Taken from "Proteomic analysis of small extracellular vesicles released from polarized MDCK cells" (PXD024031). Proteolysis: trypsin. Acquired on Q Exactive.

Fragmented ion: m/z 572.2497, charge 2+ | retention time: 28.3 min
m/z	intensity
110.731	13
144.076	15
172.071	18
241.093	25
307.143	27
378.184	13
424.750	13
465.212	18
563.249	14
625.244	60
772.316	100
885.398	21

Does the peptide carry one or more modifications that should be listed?
Yes, carbamidomethylation on C6 and carbamidomethylation on C9.

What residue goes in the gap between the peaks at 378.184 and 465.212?
gap=87.028; residue=serine (S); residue mass=87.032

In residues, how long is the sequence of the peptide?
The peptide is 10 residues long.

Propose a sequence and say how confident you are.
* NGSLFC(+57.02)SAC(+57.02)K [0.99]

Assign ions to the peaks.
a2 144.08; b2 172.07; b3-18 241.09; y2 307.14; y3 378.18; y4 465.21; precursor-18^2+ 563.25; y5 625.24; y6 772.32; y7 885.40

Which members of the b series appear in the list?
b2.

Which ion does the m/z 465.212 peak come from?
The ion y4 gives the peak at m/z 465.212; it corresponds to the last 4 residues (SACK), charge 1+.